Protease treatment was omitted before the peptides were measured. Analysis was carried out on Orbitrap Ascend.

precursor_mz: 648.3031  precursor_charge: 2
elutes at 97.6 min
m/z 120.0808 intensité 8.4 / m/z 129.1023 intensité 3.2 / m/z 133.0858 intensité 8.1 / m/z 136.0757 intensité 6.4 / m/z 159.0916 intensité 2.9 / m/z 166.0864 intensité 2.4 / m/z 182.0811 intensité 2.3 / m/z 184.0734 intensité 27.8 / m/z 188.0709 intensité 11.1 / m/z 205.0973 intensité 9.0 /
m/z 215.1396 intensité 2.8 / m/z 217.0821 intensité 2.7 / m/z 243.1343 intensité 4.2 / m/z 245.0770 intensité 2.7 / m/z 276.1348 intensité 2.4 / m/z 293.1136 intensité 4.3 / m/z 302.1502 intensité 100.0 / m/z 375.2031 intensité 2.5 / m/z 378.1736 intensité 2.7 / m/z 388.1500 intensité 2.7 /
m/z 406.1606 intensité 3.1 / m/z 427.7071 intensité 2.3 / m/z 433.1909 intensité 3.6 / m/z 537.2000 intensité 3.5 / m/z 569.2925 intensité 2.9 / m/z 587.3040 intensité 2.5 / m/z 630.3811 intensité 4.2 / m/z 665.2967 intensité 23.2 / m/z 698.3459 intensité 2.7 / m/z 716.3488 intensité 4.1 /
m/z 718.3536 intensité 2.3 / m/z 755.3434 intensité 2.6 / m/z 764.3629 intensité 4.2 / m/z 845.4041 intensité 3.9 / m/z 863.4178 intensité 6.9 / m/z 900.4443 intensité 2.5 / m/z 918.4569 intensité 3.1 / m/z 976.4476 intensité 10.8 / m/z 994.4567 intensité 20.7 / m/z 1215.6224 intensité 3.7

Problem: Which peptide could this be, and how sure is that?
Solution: ETVKEEFMPW
Chance of being right: 99%

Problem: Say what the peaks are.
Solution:
302.1502: y2
994.4567: b8
976.4476: b8-H2O
205.0973: y1
120.0808: imm. F
863.4178: b7
716.3488: b6
845.4041: b7-H2O
433.1909: y3
537.2000: internal-EEFM
406.1606: internal-EEF
159.0916: imm. W
569.2925: b5-H2O
388.1500: internal-EEF-H2O
587.3040: b5